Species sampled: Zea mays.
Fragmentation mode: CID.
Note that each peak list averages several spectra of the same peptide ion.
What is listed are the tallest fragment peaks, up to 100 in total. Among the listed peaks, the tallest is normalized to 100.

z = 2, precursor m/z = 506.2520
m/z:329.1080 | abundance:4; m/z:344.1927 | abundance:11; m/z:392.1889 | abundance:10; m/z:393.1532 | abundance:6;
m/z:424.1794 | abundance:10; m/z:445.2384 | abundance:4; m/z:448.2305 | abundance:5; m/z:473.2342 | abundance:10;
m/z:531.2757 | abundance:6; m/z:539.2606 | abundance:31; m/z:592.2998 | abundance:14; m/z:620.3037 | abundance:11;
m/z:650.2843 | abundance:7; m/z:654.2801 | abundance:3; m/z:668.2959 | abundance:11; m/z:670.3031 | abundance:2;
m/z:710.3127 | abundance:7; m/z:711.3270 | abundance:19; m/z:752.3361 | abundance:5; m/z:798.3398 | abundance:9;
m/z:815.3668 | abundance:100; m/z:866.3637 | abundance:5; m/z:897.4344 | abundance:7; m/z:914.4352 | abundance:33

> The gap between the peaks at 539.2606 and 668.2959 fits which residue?
The difference is 129.0353, which corresponds to glutamate (E), residue mass 129.0426.

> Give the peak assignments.
344.1927 is b3 | 392.1889 is y3 | 393.1532 is int FMN | 424.1794 is int FEF | 445.2384 is a4 | 473.2342 is b4 | 539.2606 is y4 | 592.2998 is a5 | 620.3037 is b5 | 650.2843 is y5-H2O | 668.2959 is y5 | 798.3398 is y6-NH3 | 815.3668 is y6 | 914.4352 is y7

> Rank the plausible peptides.
PVFEFMNK 99%

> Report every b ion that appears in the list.
b3, b4 and b5.

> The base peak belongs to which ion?
m/z 815.3668, ion y6, the last 6 residues (FEFMNK), charge 1+.